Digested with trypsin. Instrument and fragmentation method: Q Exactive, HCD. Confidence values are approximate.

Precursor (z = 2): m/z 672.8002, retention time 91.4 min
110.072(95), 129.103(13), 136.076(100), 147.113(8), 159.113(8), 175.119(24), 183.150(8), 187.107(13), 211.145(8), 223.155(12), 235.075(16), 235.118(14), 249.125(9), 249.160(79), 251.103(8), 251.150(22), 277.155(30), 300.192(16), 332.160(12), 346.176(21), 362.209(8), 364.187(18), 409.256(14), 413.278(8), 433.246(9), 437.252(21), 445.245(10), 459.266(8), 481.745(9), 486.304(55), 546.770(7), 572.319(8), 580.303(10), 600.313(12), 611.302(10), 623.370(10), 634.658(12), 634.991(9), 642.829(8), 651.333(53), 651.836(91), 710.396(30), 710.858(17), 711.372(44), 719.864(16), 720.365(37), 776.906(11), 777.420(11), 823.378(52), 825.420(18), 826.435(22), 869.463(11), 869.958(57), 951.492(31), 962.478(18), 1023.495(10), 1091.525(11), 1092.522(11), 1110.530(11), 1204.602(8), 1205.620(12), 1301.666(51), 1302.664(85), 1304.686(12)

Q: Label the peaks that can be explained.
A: 175.119 -> y1 +R, 611.302 -> y4 +IC(cam)Y, 823.378 -> y6 +PD, 1023.495 -> y8 +SL, 1110.530 -> y9 +S, 235.075 -> b2 +M(ox)S, 1092.522 -> y9-18, 136.076 -> imm. Y

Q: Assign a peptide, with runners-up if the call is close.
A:
1. M(ox)SSSLPDIC(cam)YR (confidence 0.99)

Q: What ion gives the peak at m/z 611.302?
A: The ion y4 accounts for m/z 611.302: the last 4 residues (ICYR), charge 1+.

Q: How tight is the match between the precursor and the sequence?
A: Calc. m/z 672.7998, error +0.6 ppm.

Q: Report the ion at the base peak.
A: The peak at m/z 136.076 is the ion imm. Y, which here means the immonium ion of tyrosine.